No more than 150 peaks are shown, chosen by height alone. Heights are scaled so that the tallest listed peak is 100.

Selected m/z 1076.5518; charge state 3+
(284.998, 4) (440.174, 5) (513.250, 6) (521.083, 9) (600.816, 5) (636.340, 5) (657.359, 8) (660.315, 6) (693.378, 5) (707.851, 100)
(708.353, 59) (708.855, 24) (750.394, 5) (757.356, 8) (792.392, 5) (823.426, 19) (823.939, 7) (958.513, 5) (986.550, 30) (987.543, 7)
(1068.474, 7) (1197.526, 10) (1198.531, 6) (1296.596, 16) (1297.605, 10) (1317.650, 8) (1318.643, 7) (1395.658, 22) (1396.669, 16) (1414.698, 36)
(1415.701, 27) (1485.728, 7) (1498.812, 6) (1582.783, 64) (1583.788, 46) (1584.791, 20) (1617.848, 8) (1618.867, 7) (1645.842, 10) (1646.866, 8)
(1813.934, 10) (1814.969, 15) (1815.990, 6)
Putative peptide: RKGMDTLALPMVANFPAPPTE[Carbamidomethyl]EASTAIWR
Match probability: 20%
Also possible: RKGMDTLALPMVANFPAPPTEE[Carbamidomethyl]ASTAIWR [20%]
The peaks do not settle the modification site.
Measured neutral mass: 3226.634 Da
Fragment annotation under the best match: 707.851 (y12 2+), 1582.783 (y14), 708.353 (y12 2+ isotope), 1583.788 (y14 isotope), 1414.698 (y12), 986.550 (b9), 1415.701 (y12 isotope), 708.855 (y12 2+ 2nd isotope), 1584.791 (y14 2nd isotope), 823.426 (b15 2+), 1813.934 (b17), 1645.842 (b15), 657.359 (b12 2+), 1317.650 (y11), 1318.643 (y11 isotope), 1485.728 (y13), 660.315 (PMVANF internal), 513.250 (PMVAN internal), 1498.812 (b14)

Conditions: Species sampled: Caulobacter vibrioides. The sample: strain: NA1000 derivative; material: cells; extract: anti-FLAG co-immunoprecipitation after formaldehyde crosslinking. Protease: trypsin. MS/MS on Q Exactive Plus, fragmentation by HCD.